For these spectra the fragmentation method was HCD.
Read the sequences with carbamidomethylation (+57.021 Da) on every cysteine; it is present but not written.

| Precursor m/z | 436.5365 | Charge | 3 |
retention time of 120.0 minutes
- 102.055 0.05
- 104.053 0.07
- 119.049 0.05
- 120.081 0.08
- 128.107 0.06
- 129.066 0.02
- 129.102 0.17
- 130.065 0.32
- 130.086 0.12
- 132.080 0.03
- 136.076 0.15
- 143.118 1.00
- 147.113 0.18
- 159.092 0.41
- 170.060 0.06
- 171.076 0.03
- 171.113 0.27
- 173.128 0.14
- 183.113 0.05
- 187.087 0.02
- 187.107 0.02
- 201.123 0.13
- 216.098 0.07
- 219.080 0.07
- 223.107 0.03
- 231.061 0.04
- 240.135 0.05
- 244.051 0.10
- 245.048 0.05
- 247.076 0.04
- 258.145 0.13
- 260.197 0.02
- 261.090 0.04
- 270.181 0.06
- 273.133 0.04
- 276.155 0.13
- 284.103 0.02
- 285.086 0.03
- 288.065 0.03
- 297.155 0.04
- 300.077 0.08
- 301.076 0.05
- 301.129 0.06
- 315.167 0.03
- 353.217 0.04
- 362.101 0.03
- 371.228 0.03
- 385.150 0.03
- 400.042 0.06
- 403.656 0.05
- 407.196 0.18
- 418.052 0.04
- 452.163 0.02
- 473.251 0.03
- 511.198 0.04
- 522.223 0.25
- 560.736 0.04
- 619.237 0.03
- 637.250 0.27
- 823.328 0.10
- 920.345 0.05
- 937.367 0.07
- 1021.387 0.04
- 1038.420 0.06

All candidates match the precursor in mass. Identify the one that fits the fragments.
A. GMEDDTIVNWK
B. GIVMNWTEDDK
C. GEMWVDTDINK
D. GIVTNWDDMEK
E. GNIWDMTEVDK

The peptide is GIVTNWDDMEK (D).

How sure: 99%
Fragment matches:
m/z 102.06: imm(E)
m/z 104.05: imm(M)
m/z 129.10: y1-H2O
m/z 130.09: y1-NH3
m/z 143.12: a2
m/z 147.11: y1
m/z 159.09: imm(W)
m/z 171.11: b2
m/z 173.13: internal VT-CO
m/z 183.11: internal VT-H2O
m/z 201.12: internal VT
m/z 216.10: internal TN
m/z 219.08: internal DM-CO
m/z 231.06: internal DD
m/z 247.08: internal DM
m/z 258.15: y2-H2O
m/z 261.09: internal ME
m/z 270.18: b3
m/z 273.13: internal NW-CO
m/z 276.16: y2
m/z 297.16: internal VTN-H2O
m/z 301.13: internal NW
m/z 315.17: internal VTN
m/z 353.22: b4-H2O
m/z 362.10: internal DDM
m/z 371.23: b4
m/z 403.66: y6-NH3 2+
m/z 407.20: y3
m/z 511.20: y8-NH3 2+
m/z 522.22: y4
m/z 560.74: y9-NH3 2+
m/z 619.24: y5-H2O
m/z 637.25: y5
m/z 823.33: y6
m/z 920.35: y7-NH3
m/z 937.37: y7
m/z 1021.39: y8-NH3
m/z 1038.42: y8